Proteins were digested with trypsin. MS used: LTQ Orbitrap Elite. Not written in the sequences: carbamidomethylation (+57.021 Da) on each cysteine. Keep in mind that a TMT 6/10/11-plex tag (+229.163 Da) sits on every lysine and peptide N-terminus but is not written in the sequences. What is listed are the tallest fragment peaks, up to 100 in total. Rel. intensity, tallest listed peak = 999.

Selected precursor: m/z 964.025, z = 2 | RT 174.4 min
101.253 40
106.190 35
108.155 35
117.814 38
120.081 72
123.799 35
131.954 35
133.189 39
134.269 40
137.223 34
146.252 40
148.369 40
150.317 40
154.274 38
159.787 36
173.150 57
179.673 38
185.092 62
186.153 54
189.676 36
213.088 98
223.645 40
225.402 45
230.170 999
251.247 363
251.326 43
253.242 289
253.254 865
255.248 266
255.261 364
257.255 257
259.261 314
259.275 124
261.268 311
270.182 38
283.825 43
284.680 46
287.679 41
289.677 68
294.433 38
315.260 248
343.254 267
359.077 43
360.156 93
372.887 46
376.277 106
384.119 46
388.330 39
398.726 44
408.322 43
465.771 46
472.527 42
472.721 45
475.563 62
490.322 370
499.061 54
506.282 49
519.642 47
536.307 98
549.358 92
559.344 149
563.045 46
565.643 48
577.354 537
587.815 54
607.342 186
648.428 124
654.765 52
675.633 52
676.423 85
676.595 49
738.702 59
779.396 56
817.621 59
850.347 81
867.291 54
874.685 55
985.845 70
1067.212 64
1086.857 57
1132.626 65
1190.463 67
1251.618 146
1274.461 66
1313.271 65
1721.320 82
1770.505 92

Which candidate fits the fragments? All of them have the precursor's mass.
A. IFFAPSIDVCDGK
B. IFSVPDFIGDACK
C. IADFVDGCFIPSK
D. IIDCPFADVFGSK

Answer: B

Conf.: 99%
Explained peaks: y1 = 376.277, y2 = 536.307, y3 = 607.342, y5 = 779.396, y9 = 1251.618, b1 = 343.254, b2 = 490.322, b3 = 577.354, b4 = 676.423, b3-H2O = 559.344, a1 = 315.260, a3 = 549.358, a4 = 648.428, int(PDF) = 360.156, imm(F) = 120.081, cleaved tag = 230.170